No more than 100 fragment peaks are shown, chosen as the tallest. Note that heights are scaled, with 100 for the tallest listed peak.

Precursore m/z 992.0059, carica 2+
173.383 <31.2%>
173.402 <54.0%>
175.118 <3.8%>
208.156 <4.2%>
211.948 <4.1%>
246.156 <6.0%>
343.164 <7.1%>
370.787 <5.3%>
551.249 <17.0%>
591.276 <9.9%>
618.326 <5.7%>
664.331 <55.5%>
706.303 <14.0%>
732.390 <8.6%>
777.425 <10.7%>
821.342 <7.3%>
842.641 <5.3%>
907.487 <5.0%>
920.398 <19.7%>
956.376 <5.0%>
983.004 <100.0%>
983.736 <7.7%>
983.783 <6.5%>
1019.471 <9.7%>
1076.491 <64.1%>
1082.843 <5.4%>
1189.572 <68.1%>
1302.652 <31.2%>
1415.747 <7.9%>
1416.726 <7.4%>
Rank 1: QPLDNLILGVVDDSEEAR, confident, 99%
Mods: none
Chemical formula: C84H139N23O32
Calculated mass: 1981.9956 Da
Error: +0.8 ppm
Explained intensity: 74%
Protein: Exodeoxyribonuclease III (xthA, A0A0D8FS58)
Taxon: Ferrimicrobium acidiphilum
Residues whose order the peaks leave open: Q1-N5, S14-E16
Fragment matches:
mz,ion
175.118,y1
246.156,y2
343.164,int. LDN
551.249,b5-NH3
591.276,y5
664.331,b6-NH3
706.303,y6
777.425,b7-NH3
821.342,y7
920.398,y8
983.004,prec-H2O 2+
1019.471,y9
1076.491,y10
1189.572,y11
1302.652,y12
1415.747,y13

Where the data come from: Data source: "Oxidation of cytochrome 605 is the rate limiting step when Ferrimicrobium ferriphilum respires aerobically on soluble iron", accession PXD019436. The origin of the sample is Ferrimicrobium acidiphilum DSM 19497. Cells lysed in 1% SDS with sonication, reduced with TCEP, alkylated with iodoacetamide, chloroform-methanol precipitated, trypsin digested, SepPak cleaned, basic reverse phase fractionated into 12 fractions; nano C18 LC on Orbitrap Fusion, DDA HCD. Experimental condition: run type: fraction series; strain: DSM 19497; material: cells; fraction: basic reverse phase fraction 08. Proteins were proteolysed with trypsin. The instrument in this experiment was Orbitrap Fusion; ions were fragmented by HCD.